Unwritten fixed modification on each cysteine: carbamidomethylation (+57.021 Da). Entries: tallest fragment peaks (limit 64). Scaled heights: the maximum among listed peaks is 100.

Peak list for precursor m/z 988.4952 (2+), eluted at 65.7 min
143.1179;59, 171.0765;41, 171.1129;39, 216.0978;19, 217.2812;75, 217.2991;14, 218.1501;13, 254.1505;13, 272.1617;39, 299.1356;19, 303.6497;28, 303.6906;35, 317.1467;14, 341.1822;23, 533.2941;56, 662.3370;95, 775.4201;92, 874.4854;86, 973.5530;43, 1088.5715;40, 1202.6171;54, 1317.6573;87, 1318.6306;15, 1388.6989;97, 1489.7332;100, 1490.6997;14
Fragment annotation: 218.1501 = y2; 533.2941 = y5; 662.3370 = y6; 775.4201 = y7; 874.4854 = y8; 973.5530 = y9; 1088.5715 = y10; 1202.6171 = y11; 1317.6573 = y12; 1388.6989 = y13; 1489.7332 = y14; 171.1129 = b2; 272.1617 = b3; 254.1505 = b3-H2O; 341.1822 = b4-H2O; 143.1179 = a2; 216.0978 = SQ internal; 299.1356 = TSQ-H2O internal; 317.1467 = TSQ internal
Candidate sequences:
#1 GITSQTADNDVVIESDLAK (very strong, 99%)
Formula: C82H138N22O34
Monoisotopic mass: 1974.9746 Da
Error: +0.6 ppm
Species: Streptococcus mutans
Stretches of unproven order: G1-I2, S4-Q5, S15-L17, A18-K19

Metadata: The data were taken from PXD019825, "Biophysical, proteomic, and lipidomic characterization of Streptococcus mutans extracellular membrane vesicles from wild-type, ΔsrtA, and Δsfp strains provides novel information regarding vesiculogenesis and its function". The sample under study is from Streptococcus mutans serotype C. Sample conditions: material: cytoplasmic membrane; medium: Terleckyj defined medium; genotype: wild type. Proteins were subjected to digestion with trypsin. Data acquired on Q Exactive HF.